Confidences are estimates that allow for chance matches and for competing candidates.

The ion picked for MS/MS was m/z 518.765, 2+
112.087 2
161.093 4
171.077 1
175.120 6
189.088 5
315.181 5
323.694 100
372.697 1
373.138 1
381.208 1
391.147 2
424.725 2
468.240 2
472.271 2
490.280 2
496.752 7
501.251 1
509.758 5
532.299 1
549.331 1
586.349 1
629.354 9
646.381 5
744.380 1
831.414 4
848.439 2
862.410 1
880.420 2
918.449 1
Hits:
* TSSDPAFRR (prob. 99%)
Elemental formula: C43H69N15O15; Calculated monoisotopic mass: 1035.5098 Da; Matched intensity: 93%; Bonds covered: 6 of 8; Observed mass: 1035.515 Da; Termini: one end was not made by the enzyme; Order taken from the database: A6-R8
Interpreted peaks: 175.12 -> y1; 549.33 -> y4; 646.38 -> y5; 323.69 -> y5^2; 381.21 -> y6^2; 848.44 -> y7; 424.73 -> y7^2; 468.24 -> y8^2; 189.09 -> b2; 391.15 -> b4; 862.41 -> b8; 532.30 -> y4-NH3; 629.35 -> y5-NH3; 315.18 -> y5-NH3^2; 744.38 -> y6-NH3; 372.70 -> y6-NH3^2; 831.41 -> y7-NH3; 918.45 -> y8-NH3; 171.08 -> b2-H2O; 373.14 -> b4-H2O; 161.09 -> a2; 509.76 -> precursor-H2O^2; 472.27 -> internal PAFR; 112.09 -> imm(R-NH3)

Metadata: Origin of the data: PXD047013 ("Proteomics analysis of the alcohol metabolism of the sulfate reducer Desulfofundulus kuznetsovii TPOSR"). The sample derives from Desulfofundulus sp. TPOSR. Sample details: strain: TPOSR (DSM 110707); genome: GCF_011393055.1; material: cells; treatment: methanol (20 mM) as electron donor; time: mid-exponential phase. Proteins were cut into peptides with trypsin. Fragmentation: HCD; instrument: Orbitrap Exploris 480.